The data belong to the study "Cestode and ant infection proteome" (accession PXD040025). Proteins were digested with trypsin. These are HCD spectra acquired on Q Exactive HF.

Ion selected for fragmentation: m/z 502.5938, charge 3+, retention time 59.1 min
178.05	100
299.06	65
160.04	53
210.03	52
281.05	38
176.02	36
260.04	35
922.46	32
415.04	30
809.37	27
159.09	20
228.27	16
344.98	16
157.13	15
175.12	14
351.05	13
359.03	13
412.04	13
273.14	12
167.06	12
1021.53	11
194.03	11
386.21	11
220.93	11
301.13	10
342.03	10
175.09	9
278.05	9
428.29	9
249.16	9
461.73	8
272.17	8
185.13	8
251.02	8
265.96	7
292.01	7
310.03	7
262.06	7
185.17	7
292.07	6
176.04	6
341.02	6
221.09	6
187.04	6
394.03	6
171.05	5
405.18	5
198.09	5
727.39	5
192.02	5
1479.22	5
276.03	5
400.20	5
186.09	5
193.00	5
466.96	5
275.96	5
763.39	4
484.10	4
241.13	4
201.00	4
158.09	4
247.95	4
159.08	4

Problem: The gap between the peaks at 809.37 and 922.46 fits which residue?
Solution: The separation is 113.09, consistent with leucine or isoleucine (L/I) at residue mass 113.08.

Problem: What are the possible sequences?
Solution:
* IANWVLGNHDNPR (0.99)

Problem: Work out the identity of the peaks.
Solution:
| m/z | ion |
|---|---|
| 175.12 | y1 |
| 272.17 | y2 |
| 386.21 | y3 |
| 809.37 | y7 |
| 405.18 | y7^2 |
| 922.46 | y8 |
| 461.73 | y8^2 |
| 1021.53 | y9 |
| 185.13 | b2 |
| 158.09 | y1-17 |
| 157.13 | a2 |
| 159.09 | imm W |

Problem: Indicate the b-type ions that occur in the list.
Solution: b2.